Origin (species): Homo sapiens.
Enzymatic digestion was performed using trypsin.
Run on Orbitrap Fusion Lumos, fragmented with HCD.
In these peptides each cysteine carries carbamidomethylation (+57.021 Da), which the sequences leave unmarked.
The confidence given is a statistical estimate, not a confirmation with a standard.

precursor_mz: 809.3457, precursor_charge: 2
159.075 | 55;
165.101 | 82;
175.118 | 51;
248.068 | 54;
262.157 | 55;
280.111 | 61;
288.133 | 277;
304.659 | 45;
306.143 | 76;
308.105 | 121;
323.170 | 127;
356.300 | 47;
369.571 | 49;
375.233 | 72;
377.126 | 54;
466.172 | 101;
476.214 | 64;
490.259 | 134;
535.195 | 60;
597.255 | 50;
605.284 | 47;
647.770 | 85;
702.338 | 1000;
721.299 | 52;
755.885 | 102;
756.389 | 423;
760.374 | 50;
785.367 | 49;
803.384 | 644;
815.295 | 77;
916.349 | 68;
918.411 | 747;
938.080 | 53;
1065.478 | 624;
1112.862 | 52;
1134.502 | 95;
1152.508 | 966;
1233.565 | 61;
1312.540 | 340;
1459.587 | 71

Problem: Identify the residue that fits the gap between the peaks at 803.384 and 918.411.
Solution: The step is 115.027; aspartate (D) has residue mass 115.027 and matches it.

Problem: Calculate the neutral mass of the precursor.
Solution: That works out to 1616.677 Da: (m/z − 1.00728) × 2.

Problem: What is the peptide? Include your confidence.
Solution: GTFCSFDTPDDSIR, probability 99%

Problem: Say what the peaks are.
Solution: 159.075 is b2, 175.118 is y1, 248.068 is internal CS, 280.111 is internal FC-CO, 288.133 is b3-H2O, 306.143 is b3, 308.105 is internal FC, 375.233 is y3, 466.172 is b4, 490.259 is y4, 535.195 is b5-H2O, 605.284 is y5, 647.770 is y11-H2O²⁺, 702.338 is y6, 721.299 is y12-H2O²⁺, 785.367 is y7-H2O, 803.384 is y7, 815.295 is b7, 916.349 is b8, 918.411 is y8, 1065.478 is y9, 1134.502 is y10-H2O, 1152.508 is y10, 1312.540 is y11